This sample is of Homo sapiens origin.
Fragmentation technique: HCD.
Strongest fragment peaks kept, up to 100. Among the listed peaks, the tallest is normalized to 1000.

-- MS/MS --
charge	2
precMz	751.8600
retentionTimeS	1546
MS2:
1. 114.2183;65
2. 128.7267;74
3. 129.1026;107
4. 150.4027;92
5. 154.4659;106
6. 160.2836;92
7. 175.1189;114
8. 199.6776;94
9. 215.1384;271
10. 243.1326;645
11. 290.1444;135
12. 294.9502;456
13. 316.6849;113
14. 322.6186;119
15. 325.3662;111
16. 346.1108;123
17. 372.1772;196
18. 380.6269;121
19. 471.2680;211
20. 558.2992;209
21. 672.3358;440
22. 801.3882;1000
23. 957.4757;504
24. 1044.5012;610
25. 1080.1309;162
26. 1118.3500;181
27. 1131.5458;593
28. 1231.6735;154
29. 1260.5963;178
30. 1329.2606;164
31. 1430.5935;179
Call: LEESSGVENSPAGAR
Probability correct: 99%
Modifications: none
Calculated monoisotopic mass: 1501.7009 Da
Precursor mass error: +3.0 ppm
Explained intensity: 65%
From protein: Sec1 family domain-containing protein 1 (SCFD1, Q8WVM8)
Residues: 294-308
Observed mass: 1501.705 Da
Stretches of unproven order: L1-E2, G6-V7, P11-A14
Peak annotations: 175.1189 y1, 215.1384 a2, 243.1326 b2, 372.1772 b3, 471.2680 y5, 558.2992 y6, 672.3358 y7, 801.3882 y8, 957.4757 y10, 1044.5012 y11, 1131.5458 y12, 1260.5963 y13